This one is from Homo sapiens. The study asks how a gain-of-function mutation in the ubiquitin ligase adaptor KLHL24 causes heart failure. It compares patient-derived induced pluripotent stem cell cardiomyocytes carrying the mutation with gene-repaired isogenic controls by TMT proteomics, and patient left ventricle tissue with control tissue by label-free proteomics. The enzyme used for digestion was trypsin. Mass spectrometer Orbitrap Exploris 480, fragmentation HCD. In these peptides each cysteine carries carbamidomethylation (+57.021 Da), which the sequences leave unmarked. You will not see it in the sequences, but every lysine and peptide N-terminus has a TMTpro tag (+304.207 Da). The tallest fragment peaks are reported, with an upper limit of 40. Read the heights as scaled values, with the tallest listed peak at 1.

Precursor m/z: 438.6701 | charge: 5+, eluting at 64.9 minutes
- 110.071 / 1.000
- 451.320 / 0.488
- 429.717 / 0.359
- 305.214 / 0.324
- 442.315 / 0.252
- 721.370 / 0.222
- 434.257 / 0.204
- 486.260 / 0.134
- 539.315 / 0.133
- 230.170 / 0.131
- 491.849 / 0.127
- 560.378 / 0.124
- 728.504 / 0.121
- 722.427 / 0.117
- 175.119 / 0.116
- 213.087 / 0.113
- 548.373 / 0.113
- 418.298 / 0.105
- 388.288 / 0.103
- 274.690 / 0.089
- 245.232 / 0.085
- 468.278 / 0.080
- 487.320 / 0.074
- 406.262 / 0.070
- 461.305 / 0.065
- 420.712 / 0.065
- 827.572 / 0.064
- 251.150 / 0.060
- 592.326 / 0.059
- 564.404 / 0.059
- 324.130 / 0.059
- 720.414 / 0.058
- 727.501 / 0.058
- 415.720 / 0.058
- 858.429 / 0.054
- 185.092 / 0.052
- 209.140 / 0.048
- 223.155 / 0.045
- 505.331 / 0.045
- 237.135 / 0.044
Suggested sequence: ETGEHLVHVKK, 99%
Chemical formula: C80[13C]21H168N20[15N]6O26
Cleavages seen: 9 of 10
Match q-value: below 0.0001
Protein's organism: Homo sapiens
Measured neutral mass: 2188.314 Da
Stretches of unproven order: T2-G3
Fragment annotation:
ion	m/z
imm. H	110.071
int(VH-CO)	209.140
int(HL-CO)	223.155
int(VH)	237.135
int(HL)	251.150
whole tag	305.214
int(GEH)	324.130
a1	406.262
b5-H2O 2+	420.712
b5 2+	429.717
b1	434.257
y2 2+	442.315
y1	451.320
b6 2+	486.260
y3 2+	491.849
y4 2+	560.378
b3	592.326
b4	721.370
b5	858.429